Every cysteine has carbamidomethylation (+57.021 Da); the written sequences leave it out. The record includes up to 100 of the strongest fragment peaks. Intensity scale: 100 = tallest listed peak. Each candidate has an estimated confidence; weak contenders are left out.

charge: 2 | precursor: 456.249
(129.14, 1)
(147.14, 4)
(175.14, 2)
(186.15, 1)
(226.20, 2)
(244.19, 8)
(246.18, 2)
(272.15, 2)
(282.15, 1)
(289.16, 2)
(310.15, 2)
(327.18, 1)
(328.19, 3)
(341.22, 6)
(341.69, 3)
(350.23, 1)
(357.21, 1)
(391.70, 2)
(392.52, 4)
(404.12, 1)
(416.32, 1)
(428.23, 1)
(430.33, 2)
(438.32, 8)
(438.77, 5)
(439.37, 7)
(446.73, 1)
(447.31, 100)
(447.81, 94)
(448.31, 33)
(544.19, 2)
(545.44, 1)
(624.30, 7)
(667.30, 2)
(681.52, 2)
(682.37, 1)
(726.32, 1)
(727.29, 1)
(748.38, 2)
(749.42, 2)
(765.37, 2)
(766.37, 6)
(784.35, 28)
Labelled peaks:
147.14  y1 +K
246.18  y2 +V
341.69  y6++
391.70  y7++ +T
447.31  parent-H2O++
Suggested sequence: ETHNAIVK, 0.99
Molecular formula: C39H66N12O13; Monoisotopic mass: 910.4872 Da; Share of listed intensity explained: 31%; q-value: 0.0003; Species: Prymnesium parvum; Neutral mass: 910.483 Da; Residues whose order the peaks leave open: H3-I6

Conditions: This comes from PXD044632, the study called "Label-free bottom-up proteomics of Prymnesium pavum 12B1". Material from Prymnesium parvum was analysed. Recorded for this sample: strain: 12B1; material: lyophilized cell pellet; extract: tryptic peptides (urea/SDS lysate). Protein digestion was performed with trypsin. Peptides were fragmented with CID and the spectra were recorded on Orbitrap Fusion. Fragment m/z values are accurate only to about 0.5.